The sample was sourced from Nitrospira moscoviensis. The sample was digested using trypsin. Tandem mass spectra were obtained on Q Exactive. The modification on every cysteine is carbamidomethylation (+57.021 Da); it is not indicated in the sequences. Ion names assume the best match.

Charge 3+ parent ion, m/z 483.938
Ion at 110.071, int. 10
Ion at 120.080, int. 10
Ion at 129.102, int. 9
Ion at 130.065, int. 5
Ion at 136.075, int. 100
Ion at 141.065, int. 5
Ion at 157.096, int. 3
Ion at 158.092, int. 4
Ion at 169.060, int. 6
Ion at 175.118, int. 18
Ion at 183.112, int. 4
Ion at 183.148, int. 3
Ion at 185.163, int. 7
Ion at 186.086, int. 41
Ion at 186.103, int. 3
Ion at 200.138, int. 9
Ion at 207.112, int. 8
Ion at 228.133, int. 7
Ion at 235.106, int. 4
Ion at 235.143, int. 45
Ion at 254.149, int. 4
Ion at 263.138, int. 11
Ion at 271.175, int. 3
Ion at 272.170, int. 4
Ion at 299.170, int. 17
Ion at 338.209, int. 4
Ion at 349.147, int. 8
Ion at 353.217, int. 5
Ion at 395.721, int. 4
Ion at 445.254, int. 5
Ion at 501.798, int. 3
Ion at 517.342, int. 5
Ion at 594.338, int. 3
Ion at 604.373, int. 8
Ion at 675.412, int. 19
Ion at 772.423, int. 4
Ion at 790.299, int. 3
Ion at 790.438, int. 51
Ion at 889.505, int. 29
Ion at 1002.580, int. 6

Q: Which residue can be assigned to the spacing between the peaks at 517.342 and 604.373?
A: Delta = 87.031; match: serine (S) (residue mass 87.032).

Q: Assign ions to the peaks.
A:
ion	m/z
y_1	175.118
y_4	517.342
y_5	604.373
y_6	675.412
y_6(2+)	338.209
y_7	790.438
y_7(2+)	395.721
y_8	889.505
y_8(2+)	445.254
y_9	1002.580
y_9(2+)	501.798
y_11(2+)	594.338
b_2	263.138
y_1-NH3	158.092
y_3-NH3(2+)	200.138
y_7-H2O	772.423
a_2	235.143
int. AN	186.086
int. YA-CO	207.112
int. NL	228.133
int. YA	235.106
int. ANL	299.170
int. YAN	349.147
Y immonium	136.075

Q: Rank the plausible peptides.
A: VYANLVDASTLKR
Match confidence: very high